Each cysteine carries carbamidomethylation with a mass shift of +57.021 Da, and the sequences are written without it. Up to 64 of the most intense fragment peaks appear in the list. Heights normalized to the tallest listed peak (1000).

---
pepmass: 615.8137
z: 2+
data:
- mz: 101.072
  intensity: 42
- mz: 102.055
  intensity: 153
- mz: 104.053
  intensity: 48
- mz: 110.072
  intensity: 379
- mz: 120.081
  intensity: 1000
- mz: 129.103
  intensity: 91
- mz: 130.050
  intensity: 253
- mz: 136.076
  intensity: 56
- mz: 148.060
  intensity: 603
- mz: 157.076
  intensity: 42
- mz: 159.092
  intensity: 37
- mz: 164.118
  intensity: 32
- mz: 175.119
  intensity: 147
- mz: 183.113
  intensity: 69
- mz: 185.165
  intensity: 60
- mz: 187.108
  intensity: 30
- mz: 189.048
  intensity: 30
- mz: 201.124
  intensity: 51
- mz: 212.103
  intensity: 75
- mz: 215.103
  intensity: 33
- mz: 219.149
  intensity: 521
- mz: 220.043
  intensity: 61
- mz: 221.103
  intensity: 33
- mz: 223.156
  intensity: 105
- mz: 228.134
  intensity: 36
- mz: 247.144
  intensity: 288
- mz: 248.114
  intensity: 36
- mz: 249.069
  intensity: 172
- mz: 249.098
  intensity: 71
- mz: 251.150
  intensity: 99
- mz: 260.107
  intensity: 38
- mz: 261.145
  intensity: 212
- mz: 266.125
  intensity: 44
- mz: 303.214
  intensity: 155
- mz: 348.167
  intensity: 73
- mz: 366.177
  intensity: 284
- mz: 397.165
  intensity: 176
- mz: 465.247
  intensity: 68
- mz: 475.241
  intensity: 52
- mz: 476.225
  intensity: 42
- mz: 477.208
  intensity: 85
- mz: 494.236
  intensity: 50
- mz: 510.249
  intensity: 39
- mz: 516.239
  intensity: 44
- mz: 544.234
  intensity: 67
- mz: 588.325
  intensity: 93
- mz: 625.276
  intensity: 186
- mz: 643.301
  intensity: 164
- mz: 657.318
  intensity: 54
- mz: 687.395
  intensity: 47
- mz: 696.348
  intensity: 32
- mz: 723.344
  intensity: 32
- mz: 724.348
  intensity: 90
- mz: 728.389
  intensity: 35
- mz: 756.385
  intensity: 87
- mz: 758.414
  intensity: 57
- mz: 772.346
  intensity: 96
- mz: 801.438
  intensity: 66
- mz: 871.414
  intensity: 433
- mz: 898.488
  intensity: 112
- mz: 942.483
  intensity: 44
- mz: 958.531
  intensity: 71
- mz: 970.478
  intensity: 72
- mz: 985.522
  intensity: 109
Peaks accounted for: Q immonium at 101.07, E immonium at 102.06, M immonium at 104.05, H immonium at 110.07, F immonium at 120.08, y1-H2O+ at 130.05, y1+ at 148.06, internal-DV-CO at 187.11, internal-DV at 215.10, a2+ at 219.15, internal-HI-CO at 223.16, b2+ at 247.14, internal-HI at 251.15, internal-MQ at 260.11, y2+ at 261.15, internal-QH at 266.13, internal-HID at 366.18, internal-MQH at 397.17, internal-HIDV at 465.25, y4+ at 475.24, internal-QHID at 494.24, internal-MQHI at 510.25, internal-FMQH at 544.23, y5+ at 588.33, b5+ at 643.30, a6+ at 728.39, b6+ at 756.39, b7+ at 871.41, a8+ at 942.48, b8+ at 970.48
Candidate peptides: {"VFMQHIDVLE": "98%"}
Formula: C56H87N13O16S; Bond coverage: 6 of 9; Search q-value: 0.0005; Neutral mass: 1229.613 Da

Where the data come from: Sampled organism(s): Rattus norvegicus. Sample details: method: nanoLC-MS/MS, data-dependent acquisition, label-free. Proteins were cut into peptides with trypsin.